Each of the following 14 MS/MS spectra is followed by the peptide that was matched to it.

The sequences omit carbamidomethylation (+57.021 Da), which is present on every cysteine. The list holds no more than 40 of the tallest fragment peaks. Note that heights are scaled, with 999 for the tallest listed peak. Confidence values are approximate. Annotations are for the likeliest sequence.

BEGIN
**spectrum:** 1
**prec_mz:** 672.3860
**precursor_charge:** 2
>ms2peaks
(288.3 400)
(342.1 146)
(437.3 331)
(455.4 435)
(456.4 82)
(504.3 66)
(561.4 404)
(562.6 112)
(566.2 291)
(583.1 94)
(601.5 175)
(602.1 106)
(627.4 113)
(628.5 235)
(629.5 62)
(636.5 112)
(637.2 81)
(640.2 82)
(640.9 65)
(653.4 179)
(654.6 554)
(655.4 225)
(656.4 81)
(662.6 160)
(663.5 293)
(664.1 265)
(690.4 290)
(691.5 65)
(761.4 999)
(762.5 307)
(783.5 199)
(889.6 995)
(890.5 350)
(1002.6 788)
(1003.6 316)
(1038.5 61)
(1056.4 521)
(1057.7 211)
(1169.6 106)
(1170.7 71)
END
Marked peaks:
  288.3 y2+
  437.3 b5-H2O+
  455.4 b5+
  456.4 b5+ isotope
  504.3 y4+
  561.4 y5+
  566.2 y10++
  601.5 y11++
  636.5 b7-H2O+
  637.2 y12++
  654.6 b7+
  655.4 b7+ isotope
  663.5 parent-H2O++
  690.4 y6+
  691.5 y6+ isotope
  761.4 y7+
  762.5 y7+ isotope
  783.5 b8+
  889.6 y8+
  890.5 y8+ isotope
  1002.6 y9+
  1003.6 y9+ isotope
  1038.5 b11-H2O+
  1169.6 b12+
  1170.7 b12+ isotope
Best match: AAAKLKAEGSEIR
Probability correct: 0.99
Close rivals: nothing close

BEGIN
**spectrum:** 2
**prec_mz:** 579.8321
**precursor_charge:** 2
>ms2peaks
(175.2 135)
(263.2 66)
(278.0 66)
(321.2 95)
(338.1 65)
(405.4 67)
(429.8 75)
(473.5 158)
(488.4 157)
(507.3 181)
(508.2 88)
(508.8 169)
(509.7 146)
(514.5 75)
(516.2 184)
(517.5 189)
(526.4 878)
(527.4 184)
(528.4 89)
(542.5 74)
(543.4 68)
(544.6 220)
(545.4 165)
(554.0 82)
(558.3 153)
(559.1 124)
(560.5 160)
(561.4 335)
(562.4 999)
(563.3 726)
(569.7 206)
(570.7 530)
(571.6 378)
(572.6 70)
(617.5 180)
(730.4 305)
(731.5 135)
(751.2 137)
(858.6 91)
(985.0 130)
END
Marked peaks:
  175.2 y1+
  429.8 y7++
  473.5 y8++
  488.4 y4+
  508.8 y9++
  514.5 a6+
  542.5 b6+
  544.6 y10++
  570.7 parent-H2O++
  617.5 y5+
  730.4 y6+
  731.5 y6+ isotope
  858.6 y7+
Best match: AAASKLEQGKR
Probability correct: 0.99
Close rivals: nothing close

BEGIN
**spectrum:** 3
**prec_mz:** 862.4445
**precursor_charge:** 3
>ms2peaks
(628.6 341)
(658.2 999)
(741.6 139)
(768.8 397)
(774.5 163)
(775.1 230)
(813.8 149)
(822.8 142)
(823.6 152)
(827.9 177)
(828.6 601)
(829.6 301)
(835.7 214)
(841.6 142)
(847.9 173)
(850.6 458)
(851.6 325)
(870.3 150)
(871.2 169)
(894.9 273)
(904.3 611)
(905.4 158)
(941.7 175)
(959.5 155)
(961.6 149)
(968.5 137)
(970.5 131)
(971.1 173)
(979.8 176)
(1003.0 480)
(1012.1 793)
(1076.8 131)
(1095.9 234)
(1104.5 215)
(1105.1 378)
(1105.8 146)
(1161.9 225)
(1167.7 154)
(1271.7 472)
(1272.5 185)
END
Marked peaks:
  628.6 y6+
  658.2 y12++
  741.6 y7+
  828.6 y8+
  829.6 y8+ isotope
  904.3 y17++
  941.7 y9+
  968.5 y18++
  970.5 b18-H2O++
  979.8 b18++
  1104.5 y21++
  1167.7 b22-H2O++ or b11-NH3+
  1271.7 b12+
  1272.5 b12+ isotope
Best match: YTLGESQGYKGSPM(ox)EISLPIALSK
Probability correct: 0.90
Close rivals: nothing close

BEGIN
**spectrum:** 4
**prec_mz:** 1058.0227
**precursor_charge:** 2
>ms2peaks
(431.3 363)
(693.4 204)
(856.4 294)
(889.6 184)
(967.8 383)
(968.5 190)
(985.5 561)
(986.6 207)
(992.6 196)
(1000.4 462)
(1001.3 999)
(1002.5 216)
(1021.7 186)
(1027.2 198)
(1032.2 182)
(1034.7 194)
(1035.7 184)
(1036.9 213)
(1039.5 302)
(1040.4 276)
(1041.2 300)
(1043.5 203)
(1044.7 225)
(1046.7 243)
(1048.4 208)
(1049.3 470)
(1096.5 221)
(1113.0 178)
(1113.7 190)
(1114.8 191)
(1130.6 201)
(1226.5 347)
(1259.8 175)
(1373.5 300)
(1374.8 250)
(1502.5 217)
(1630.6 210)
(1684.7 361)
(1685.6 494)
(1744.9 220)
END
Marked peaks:
  431.3 y4+
  693.4 y6+
  856.4 y7+
  889.6 b8+
  968.5 y8-NH3+
  985.5 y8+
  986.6 y8+ isotope
  1000.4 y17++
  1049.3 parent-H2O++
  1096.5 y9-NH3+
  1130.6 b10+
  1226.5 y10+
  1259.8 b11+
  1373.5 y11+
  1630.6 y13+
  1684.7 b14+
Best match: DGKALEQFLQEYFDGNLK
Probability correct: 0.99
Close rivals: nothing close

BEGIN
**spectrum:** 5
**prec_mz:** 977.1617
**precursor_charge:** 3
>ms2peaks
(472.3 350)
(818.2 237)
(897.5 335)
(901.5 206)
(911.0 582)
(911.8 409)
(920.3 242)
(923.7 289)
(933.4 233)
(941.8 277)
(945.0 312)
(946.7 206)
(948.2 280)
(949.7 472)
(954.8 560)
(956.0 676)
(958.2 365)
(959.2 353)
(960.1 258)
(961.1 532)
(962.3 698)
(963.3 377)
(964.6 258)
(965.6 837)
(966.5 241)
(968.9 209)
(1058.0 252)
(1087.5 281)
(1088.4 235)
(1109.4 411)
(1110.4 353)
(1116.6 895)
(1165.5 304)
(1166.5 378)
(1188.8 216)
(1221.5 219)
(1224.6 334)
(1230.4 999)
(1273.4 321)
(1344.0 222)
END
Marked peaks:
  472.3 y4+
  818.2 b13++
  911.0 b15++
  933.4 a8+
  962.3 y8+
  963.3 y8+ isotope
  1058.0 b17++
  1109.4 y9+
  1110.4 y9+ isotope
  1165.5 b19++
  1224.6 y10+
  1273.4 b21++
Best match: RKEYVVGELIWNFADFM(ox)TNQSPLR
Probability correct: 0.90
Close rivals: nothing close

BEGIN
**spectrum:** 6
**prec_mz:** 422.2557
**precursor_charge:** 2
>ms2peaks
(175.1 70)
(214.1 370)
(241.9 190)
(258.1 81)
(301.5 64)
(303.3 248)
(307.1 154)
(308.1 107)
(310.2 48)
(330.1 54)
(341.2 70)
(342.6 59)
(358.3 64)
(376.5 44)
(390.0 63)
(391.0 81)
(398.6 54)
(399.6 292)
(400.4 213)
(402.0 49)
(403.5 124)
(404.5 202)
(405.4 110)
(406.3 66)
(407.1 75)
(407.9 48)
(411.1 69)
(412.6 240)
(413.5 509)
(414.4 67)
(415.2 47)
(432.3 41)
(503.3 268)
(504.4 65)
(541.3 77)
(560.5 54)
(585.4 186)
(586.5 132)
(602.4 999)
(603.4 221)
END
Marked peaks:
  175.1 y1+
  214.1 a2+ or y2-H2O+
  303.3 y3+
  341.2 b3+
  413.5 parent-H2O++
  432.3 y4+
  503.3 y5+
  504.4 y5+ isotope
  541.3 b5+
  585.4 y6-NH3+
  602.4 y6+
  603.4 y6+ isotope
Best match: KLVAEAGR
Probability correct: 0.95
Close rivals: nothing close

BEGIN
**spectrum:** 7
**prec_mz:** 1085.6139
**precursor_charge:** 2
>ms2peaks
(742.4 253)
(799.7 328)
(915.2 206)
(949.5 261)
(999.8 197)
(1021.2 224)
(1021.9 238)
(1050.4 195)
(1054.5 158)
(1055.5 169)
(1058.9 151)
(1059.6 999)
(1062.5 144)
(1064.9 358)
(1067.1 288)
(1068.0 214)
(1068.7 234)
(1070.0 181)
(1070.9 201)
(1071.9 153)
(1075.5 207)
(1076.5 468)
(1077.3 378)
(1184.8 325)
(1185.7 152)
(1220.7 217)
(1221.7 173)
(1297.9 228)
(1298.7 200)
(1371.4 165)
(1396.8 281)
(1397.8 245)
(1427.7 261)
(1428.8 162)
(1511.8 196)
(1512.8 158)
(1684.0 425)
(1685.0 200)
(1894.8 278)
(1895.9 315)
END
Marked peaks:
  799.7 y7+
  999.8 y9+
  1070.9 y10+
  1071.9 y10+ isotope
  1076.5 parent-H2O++
  1184.8 y11+
  1185.7 y11+ isotope
  1297.9 y12+
  1298.7 y12+ isotope
  1396.8 y13+
  1397.8 y13+ isotope
  1511.8 y14+
  1512.8 y14+ isotope
  1684.0 y16+
  1685.0 y16+ isotope
Best match: SATKVTADVINAAEKLQVVGR
Probability correct: 0.90
Close rivals: nothing close

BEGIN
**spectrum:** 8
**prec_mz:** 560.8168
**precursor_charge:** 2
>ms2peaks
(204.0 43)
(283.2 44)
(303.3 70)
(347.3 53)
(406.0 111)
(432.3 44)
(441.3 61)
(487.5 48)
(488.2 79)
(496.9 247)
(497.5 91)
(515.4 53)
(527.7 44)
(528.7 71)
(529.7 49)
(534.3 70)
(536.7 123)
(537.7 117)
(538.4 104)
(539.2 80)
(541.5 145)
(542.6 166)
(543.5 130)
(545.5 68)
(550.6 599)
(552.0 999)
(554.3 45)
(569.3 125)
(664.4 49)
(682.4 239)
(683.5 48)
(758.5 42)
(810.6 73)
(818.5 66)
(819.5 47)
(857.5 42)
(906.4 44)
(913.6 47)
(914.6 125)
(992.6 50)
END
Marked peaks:
  283.2 a2+
  303.3 y2+
  406.0 y6++
  432.3 y3+
  487.5 y7++
  534.3 b4-H2O+
  552.0 parent-H2O++
  569.3 y4+
  664.4 y5-H2O+
  682.4 y5+
  683.5 y5+ isotope
  810.6 y6+
  818.5 b6+
Best match: FYKLHERK
Probability correct: 0.99
Close rivals: nothing close

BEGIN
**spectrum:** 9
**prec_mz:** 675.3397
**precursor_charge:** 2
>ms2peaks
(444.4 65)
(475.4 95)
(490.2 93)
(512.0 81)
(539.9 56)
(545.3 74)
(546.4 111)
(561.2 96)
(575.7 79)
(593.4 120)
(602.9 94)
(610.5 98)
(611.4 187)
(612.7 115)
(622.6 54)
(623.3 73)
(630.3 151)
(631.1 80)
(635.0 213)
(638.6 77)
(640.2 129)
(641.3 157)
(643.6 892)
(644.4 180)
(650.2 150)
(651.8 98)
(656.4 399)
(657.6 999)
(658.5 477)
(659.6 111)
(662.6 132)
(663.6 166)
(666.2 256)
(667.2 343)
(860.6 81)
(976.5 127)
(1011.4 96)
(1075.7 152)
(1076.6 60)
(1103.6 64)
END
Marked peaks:
  475.4 y4+
  490.2 b4+
  666.2 parent-H2O++
  667.2 parent-NH3++
  860.6 y7+
  1075.7 b9+
  1076.6 b9+ isotope
  1103.6 y9+
Best match: M(ox)VKDQQEAEKK
Probability correct: 0.90
Close rivals: nothing close

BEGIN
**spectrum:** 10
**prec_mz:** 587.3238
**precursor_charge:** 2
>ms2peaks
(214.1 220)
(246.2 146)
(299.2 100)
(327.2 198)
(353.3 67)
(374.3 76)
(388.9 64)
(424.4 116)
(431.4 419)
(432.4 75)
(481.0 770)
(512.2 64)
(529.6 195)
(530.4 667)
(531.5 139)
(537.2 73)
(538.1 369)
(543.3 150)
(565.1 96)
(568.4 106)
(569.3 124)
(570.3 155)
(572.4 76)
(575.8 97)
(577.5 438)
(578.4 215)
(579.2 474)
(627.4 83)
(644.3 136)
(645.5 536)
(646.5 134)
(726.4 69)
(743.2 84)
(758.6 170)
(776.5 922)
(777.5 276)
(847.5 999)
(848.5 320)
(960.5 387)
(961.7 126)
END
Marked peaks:
  214.1 b2+
  246.2 y2+
  299.2 a3+
  327.2 b3+
  374.3 y3+
  388.9 y7++
  424.4 y8++
  431.4 y4+
  432.4 y4+ isotope
  481.0 y9++
  512.2 b5-NH3+
  530.4 y5+
  531.5 y5+ isotope
  538.1 y10++
  627.4 y6-H2O+ or b6-NH3+
  644.3 b6+
  645.5 y6+
  646.5 y6+ isotope
  726.4 b7-NH3+
  776.5 y7+
  777.5 y7+ isotope
  847.5 y8+
  848.5 y8+ isotope
  960.5 y9+
  961.7 y9+ isotope
Best match: VNLAMDVGKAR
Probability correct: 0.99
Close rivals: nothing close

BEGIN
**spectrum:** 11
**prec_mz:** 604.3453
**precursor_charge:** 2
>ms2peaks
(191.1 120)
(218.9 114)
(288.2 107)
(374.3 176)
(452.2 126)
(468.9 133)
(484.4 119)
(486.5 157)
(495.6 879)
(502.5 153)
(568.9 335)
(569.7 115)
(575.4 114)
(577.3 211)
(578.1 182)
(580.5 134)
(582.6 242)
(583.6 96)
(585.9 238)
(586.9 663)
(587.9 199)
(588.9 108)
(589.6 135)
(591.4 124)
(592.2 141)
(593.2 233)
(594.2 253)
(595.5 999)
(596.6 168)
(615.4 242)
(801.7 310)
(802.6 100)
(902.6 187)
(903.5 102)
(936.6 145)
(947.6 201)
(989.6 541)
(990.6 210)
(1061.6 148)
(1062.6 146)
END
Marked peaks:
  191.1 a2+
  288.2 b3-H2O+
  374.3 y3+
  484.4 y4-H2O+
  486.5 y8-H2O++
  495.6 y8++
  568.9 y9++
  575.4 b5-H2O+
  593.2 b5+
  595.5 parent-H2O++
  615.4 y5+
  801.7 y6+
  802.6 y6+ isotope
  902.6 y7+
  903.5 y7+ isotope
  947.6 b8+
  989.6 y8+
  990.6 y8+ isotope
  1061.6 b9+
Best match: AFSTWLKLNK
Probability correct: 0.99
Close rivals: nothing close

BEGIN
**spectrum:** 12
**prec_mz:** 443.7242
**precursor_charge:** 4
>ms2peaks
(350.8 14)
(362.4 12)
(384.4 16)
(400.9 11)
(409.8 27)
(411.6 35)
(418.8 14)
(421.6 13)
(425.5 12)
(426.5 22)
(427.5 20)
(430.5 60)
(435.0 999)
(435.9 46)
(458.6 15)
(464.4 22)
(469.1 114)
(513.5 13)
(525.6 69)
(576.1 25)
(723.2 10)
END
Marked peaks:
  409.8 b7-H2O++
  411.6 y7++
  469.1 y8++
  525.6 y9++
  576.1 y10++
Best match: ESFEETLDPFSSKKK
Probability correct: 0.90
Close rivals: nothing close

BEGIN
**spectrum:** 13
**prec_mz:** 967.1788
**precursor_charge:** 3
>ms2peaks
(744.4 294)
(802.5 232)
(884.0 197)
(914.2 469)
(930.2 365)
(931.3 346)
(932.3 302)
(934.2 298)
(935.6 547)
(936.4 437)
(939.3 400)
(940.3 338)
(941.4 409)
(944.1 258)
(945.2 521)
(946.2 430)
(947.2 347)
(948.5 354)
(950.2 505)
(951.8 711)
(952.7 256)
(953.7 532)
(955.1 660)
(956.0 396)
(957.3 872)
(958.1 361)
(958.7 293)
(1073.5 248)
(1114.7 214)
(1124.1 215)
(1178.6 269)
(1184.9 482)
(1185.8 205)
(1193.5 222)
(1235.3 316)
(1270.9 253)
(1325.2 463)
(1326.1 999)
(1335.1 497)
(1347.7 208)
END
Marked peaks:
  744.4 y7+
  884.0 y25+++
  914.2 b17++
  1073.5 y10+
  1124.1 y21++
  1178.6 b22++
  1235.3 b23++
  1270.9 b24++
  1325.2 y25++
  1335.1 b25++
Best match: HISDTVFLEAAKALTTQLTDAELAQGR
Probability correct: 0.90
Close rivals: nothing close

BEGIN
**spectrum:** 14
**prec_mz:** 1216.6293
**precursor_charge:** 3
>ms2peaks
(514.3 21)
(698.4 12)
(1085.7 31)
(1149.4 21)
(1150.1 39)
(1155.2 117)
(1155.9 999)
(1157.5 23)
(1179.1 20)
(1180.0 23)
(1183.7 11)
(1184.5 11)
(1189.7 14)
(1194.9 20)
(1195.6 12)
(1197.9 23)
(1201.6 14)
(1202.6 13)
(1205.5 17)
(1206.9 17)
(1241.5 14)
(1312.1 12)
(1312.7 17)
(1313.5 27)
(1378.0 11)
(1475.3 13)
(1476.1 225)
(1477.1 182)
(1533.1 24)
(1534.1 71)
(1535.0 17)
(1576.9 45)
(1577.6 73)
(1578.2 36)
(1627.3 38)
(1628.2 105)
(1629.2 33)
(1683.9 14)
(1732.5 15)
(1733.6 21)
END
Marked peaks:
  1155.2 y34+++
  1155.9 y22++
  1476.1 y29++
  1533.1 y30++
  1576.9 y31++
  1627.3 y32++
Best match: LAPITSDPTEAAAVGAVEASFKCCSGAIIVLTKSGR
Probability correct: 0.90
Close rivals: nothing close

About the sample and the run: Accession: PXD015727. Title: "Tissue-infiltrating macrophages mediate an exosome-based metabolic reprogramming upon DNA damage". Sampled organism(s): Mus musculus. Proteins were proteolysed with trypsin. The mass spectrometer was LTQ Orbitrap. Fragment masses are of low resolution, good to about 0.5 m/z.